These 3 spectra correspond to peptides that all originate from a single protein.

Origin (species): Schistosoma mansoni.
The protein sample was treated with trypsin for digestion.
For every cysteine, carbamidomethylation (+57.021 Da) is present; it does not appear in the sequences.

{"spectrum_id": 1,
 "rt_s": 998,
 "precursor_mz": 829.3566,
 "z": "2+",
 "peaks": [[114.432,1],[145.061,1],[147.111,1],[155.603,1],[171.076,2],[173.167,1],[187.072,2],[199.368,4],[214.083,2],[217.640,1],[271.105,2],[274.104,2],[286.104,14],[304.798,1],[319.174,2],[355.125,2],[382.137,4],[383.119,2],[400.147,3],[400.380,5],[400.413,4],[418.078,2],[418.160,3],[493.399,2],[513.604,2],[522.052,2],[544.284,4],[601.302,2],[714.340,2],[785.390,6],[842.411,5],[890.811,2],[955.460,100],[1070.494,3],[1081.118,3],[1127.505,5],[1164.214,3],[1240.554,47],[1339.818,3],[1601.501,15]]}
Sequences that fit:
- GSSGEP[Oxidation]GDP[Oxidation]GPSGPQGSR [90%]
Fragment matches: {"145.06": "b2", "171.08": "internal P[Oxidation]G", "187.07": "internal GE", "214.08": "b3-H2O", "271.11": "b4-H2O", "274.10": "internal SGE", "286.10": "internal P[Oxidation]GD", "319.17": "y3", "400.15": "b5-H2O", "418.16": "b5", "544.28": "y5", "601.30": "y6", "785.39": "y8", "842.41": "y9", "955.46": "y10", "1070.49": "y11", "1127.51": "y12", "1240.55": "y13"}

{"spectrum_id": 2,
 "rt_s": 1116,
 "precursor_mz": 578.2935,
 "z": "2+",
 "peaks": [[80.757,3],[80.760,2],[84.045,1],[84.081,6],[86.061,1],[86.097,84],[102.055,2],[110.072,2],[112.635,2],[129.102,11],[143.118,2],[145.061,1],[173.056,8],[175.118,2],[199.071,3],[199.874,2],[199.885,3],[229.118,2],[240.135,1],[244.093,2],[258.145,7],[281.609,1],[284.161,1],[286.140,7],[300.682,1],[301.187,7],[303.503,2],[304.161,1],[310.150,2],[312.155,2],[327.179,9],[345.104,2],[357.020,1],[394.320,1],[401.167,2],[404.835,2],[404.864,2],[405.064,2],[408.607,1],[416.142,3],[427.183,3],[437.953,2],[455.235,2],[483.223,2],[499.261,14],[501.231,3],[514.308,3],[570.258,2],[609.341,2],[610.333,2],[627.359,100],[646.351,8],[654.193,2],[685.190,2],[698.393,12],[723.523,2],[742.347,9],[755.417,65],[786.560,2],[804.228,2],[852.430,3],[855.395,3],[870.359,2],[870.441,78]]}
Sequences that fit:
- DGIDGAP[Oxidation]GRPGK [90%]
Fragment matches: {"84.08": "K-NH3 immonium", "86.10": "L/I immonium", "129.10": "y1-H2O", "145.06": "a2", "173.06": "b2", "229.12": "internal ID", "244.09": "internal DGA", "258.15": "a3", "284.16": "y3-NH3", "286.14": "b3", "301.19": "y3", "327.18": "internal P[Oxidation]GR", "401.17": "b4", "514.31": "y5", "610.33": "y6-NH3", "627.36": "y6", "698.39": "y7", "755.42": "y8", "852.43": "y9-H2O", "855.40": "b9", "870.44": "y9"}

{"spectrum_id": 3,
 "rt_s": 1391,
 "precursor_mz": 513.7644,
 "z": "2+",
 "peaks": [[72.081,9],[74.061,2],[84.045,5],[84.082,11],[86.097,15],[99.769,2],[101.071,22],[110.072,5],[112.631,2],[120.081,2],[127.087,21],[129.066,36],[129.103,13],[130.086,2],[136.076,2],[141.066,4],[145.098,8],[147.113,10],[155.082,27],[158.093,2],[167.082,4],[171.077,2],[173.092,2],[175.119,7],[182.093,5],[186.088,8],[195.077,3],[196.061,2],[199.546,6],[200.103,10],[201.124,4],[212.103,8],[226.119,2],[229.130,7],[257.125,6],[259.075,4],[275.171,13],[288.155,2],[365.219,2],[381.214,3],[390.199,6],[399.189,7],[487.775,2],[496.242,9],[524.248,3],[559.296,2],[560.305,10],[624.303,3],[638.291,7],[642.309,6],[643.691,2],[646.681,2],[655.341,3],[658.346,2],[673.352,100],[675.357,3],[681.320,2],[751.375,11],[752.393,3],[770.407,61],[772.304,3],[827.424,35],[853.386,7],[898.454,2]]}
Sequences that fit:
- GAAGPP[Oxidation]GIDGAK [90%]
Fragment matches: {"84.08": "K-NH3 immonium", "86.10": "L/I immonium", "101.07": "a2", "127.09": "internal GP-CO", "129.07": "b2", "129.10": "y1-H2O", "130.09": "y1-NH3", "147.11": "y1", "155.08": "internal GP", "171.08": "internal P[Oxidation]G", "182.09": "b3-H2O", "200.10": "b3", "201.12": "y2-NH3", "226.12": "internal AGP", "229.13": "a4", "257.13": "b4", "275.17": "y3", "381.21": "internal PP[Oxidation]GI", "390.20": "y4", "399.19": "internal P[Oxidation]GID", "496.24": "internal PP[Oxidation]GID", "524.25": "b7", "560.31": "y6", "655.34": "y7-H2O", "673.35": "y7", "752.39": "y8-H2O", "770.41": "y8", "827.42": "y9"}

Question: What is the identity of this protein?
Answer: Putative collagen alpha-1(V) chain (A0A5K4FDX2).

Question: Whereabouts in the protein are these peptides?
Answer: GSSGEPGDPGPSGPQGSR (503-520), DGIDGAPGRPGK (747-758), GAAGPPGIDGAK (826-837).

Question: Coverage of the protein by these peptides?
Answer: Residue count: 42 covered of 1329 total (3%).